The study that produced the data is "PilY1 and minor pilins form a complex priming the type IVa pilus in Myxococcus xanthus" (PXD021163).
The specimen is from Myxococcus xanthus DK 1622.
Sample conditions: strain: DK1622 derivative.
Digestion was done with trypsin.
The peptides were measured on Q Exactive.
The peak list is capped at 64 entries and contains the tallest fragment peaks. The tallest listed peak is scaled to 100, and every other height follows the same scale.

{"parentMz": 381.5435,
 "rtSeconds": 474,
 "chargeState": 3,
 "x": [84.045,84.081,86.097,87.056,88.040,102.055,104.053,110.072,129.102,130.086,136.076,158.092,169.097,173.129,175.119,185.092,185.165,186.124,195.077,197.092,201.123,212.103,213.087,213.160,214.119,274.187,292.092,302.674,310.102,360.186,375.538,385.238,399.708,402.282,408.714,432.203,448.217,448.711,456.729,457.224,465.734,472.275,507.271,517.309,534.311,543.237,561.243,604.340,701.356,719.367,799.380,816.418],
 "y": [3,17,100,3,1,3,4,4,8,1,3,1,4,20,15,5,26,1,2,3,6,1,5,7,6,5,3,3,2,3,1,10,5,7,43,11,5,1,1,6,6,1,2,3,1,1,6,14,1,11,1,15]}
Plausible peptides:
1. IVNPDSDKVR (99%)
Formula: C48H83N15O17; Theoretical neutral mass: 1141.6091 Da; Mass error: -0.4 ppm; Intensity explained: 76%; Backbone bonds with an ion: 8 of 9; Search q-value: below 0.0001; Source protein: Protein transporter, outer bacterial membrane secretin (Secretin) family (MXAN_3106, Q1D7R4); Location: 450-459; Protein's organism: Myxococcus xanthus; Observed mass: 1141.609 Da; Residues whose order the peaks leave open: I1-V2
Fragment annotation:
- 84.081: imm(K-NH3)
- 86.097: imm(L/I)
- 87.056: imm(N)
- 88.040: imm(D)
- 158.092: y1-NH3
- 175.119: y1
- 185.092: internal PD-CO
- 185.165: a2
- 186.124: internal VN-CO
- 212.103: internal NP
- 213.087: internal PD
- 213.160: b2
- 214.119: internal VN
- 274.187: y2
- 302.674: y5++
- 360.186: y6++
- 375.538: precursor-H2O+++
- 399.708: y7-H2O++
- 402.282: y3
- 408.714: y7++
- 456.729: y8-H2O++
- 457.224: y8-NH3++
- 465.734: y8++
- 517.309: y4
- 543.237: internal PDSDK
- 604.340: y5
- 701.356: y6-H2O
- 719.367: y6
- 816.418: y7